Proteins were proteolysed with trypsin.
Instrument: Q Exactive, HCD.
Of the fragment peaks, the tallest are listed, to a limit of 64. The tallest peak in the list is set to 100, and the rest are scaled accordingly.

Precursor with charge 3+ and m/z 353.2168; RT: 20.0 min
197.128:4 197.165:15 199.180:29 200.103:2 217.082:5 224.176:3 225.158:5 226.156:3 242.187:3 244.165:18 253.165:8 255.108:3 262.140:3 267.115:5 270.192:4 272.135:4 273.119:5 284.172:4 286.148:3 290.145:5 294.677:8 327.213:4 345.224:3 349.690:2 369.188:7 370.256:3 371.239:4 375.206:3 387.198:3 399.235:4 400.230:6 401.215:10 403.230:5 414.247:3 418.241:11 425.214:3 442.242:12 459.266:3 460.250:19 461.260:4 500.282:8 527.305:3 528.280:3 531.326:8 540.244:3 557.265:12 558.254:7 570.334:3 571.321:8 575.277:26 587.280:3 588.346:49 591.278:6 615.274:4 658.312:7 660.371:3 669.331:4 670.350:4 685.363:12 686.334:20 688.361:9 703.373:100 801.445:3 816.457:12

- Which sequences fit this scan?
  KLIN[Deamidated]GIRDK (99%)

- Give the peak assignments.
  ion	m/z
y2+	262.140
y3+	418.241
y4+	531.326
y5+	588.346
y5++	294.677
y6+	703.373
y7+	816.457
b2+	242.187
y3-H2O+	400.230
y3-NH3+	401.215
y5-H2O+	570.334
y5-NH3+	571.321
y6-H2O+	685.363
b2-H2O+	224.176
b2-NH3+	225.158
int(IR)	270.192
int(RD)	272.135
int(GIR)	327.213
int(N[Deamidated]GIR)	442.242

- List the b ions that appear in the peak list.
  b2.